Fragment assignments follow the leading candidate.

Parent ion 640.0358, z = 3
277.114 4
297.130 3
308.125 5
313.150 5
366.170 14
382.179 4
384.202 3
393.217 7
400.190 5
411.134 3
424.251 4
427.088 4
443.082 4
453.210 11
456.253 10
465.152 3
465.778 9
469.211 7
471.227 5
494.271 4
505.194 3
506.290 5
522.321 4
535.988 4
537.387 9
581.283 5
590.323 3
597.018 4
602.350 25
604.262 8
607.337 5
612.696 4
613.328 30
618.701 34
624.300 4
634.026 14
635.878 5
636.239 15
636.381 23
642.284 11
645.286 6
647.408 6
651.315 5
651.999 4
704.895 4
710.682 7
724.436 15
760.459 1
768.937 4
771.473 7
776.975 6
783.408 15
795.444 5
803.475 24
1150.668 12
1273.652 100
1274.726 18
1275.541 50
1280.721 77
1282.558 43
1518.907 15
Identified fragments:
366.17 y3 +M[Oxidation]SL
494.27 y4 +K
783.41 y7 +STT
456.25 y8 2+ +K
724.44 y13 2+
1518.91 y14 +A
803.48 y15 2+ +S
535.99 y15 3+
602.35 y17 3+ +AQ
313.15 b3 +[Acetyl]-AAQ
400.19 b4 +S
471.23 b5 +A
795.44 b8 +PKV
776.98 b15 2+
424.25 y8-CH4SO 2+
771.47 y15-CH4SO 2+
382.18 b4-H2O
453.21 b5-H2O
618.70 precursor-CH4SO 3+
634.03 precursor-H2O 3+
537.39 int(PKVVL)
Top hit: [Acetyl]-AAQSAPKVVLKSTTKM[Oxidation]SL
P(correct): 90%
PTMs: acetylation on the N-terminus and oxidation on M16 | Molecular formula: C83H148N22O27S | Error: +13.1 ppm | Backbone bonds with an ion: 9 of 17 | Protein: Chromatin target of PRMT1 protein (Cadr_000024770, A0A5N4CNR8) | Location: 2-19 | Protein's organism: Camelus dromedarius | Residues whose order the peaks leave open: A2-Q3, P6-V8, V9-L10, S12-T14, M16-L18

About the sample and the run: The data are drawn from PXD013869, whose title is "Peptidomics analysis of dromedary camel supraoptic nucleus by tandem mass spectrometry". The sample analysed here came from Camelus dromedarius. Note that the peptides were measured with no protease digestion. Analysis was carried out on impact HD.